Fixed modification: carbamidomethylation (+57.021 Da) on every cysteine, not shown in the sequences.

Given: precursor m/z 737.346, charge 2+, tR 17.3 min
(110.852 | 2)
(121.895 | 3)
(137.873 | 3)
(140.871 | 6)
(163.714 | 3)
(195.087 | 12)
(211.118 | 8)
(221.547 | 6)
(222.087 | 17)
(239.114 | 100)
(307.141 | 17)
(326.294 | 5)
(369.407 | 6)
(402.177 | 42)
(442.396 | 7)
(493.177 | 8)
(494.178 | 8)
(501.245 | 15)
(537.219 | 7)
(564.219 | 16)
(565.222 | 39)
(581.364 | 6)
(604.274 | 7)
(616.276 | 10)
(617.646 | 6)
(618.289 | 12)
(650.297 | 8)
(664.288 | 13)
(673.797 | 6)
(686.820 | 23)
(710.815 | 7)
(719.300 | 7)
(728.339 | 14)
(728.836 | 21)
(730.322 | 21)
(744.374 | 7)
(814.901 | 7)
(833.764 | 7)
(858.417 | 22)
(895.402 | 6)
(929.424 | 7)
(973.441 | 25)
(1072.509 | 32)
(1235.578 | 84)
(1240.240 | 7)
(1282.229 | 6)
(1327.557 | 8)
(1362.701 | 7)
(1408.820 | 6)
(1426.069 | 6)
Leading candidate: THYVDKPYYCK
Est. probability: 0.99
Chemical formula: C68H96N16O19S | Monoisotopic mass: 1472.6758 Da | Bonds covered: 8 of 10 | Neutral mass: 1472.677 Da
Ion assignments: 307.14 [y2], 730.32 [y5], 858.42 [y6], 973.44 [y7], 1072.51 [y8], 1235.58 [y9], 618.29 [y9++], 686.82 [y10++], 239.11 [b2], 402.18 [b3], 501.25 [b4], 616.28 [b5], 744.37 [b6], 1327.56 [b10], 664.29 [b10++], 211.12 [a2], 728.34 [precursor-H2O++], 728.84 [precursor-NH3++]

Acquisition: Conditions of this sample: run type: standard. The data were collected using HCD fragmentation. The peptides are synthetic standards.